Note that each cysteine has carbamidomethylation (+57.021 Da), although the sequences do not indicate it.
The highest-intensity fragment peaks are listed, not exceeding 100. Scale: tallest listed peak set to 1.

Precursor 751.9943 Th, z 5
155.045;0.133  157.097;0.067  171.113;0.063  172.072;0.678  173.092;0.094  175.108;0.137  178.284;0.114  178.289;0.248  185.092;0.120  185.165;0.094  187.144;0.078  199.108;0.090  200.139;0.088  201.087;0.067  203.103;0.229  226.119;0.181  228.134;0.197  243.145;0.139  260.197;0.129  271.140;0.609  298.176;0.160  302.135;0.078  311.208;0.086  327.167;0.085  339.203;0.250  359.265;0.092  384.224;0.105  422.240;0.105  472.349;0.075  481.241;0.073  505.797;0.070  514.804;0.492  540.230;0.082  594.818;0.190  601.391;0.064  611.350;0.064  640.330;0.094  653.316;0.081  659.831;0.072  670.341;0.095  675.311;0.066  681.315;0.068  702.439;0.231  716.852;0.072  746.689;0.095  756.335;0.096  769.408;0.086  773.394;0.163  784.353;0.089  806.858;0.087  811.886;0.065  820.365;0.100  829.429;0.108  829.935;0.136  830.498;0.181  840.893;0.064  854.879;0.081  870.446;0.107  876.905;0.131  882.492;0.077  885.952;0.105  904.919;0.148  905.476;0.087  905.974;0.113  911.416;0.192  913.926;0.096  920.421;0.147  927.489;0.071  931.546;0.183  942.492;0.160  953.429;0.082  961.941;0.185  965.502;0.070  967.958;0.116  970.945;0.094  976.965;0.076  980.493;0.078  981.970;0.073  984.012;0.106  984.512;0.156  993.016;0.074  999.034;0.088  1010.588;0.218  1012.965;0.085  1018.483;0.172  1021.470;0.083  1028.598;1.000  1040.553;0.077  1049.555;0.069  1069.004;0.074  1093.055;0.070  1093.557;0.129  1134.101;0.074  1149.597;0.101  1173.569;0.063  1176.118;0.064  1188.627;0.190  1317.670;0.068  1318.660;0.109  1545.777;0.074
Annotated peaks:
b2-NH3 155.045
internal LG 171.113
b2 172.072
internal TA 173.092
internal PT 199.108
internal IN-CO 200.139
internal AE 201.087
internal PAG 226.119
internal IN 228.134
a3 243.145
y2 260.197
b3 271.140
internal TAE 302.135
internal PTQ 327.167
internal QLP 339.203
y3 359.265
b4 384.224
y4 472.349
b5-NH3 481.241
y9-H2O^2+ 505.797
y9^2+ 514.804
y10^2+ 594.818
y5 601.391
b6 611.350
internal PTQTEI 670.341
y6 702.439
y7 830.498
y17-H2O^2+ 905.476
y17-NH3^2+ 905.974
y8 931.546
y9-H2O 1010.588
y9 1028.598
b22^2+ 1134.101
b23-NH3^2+ 1176.118
y10 1188.627
y11 1317.670
Rank 1: GNVINLSLGFSHPVDHQLPAGITAECPTQTEIVLK (high, 90%)
Elemental formula: C166H267N45O52S | Bond coverage: 15 of 34 | Residues the ladder does not order: G1-N2, N5-L6, S7-I22, T23-A24, L34-K35

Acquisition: The specimen is from Escherichia coli. Recorded for this sample: run type: fraction series; strain: K12; material: affinity pull-down eluate from cell lysate; genotype: SPA-tagged nusG; treatment: anti-FLAG pull-down, bait NusG; extract: sulfo-SDA crosslinked tryptic peptides, peptide size exclusion fraction; fraction: SEC fraction 05. Proteins were digested with trypsin. MS instrument: Orbitrap Fusion Lumos.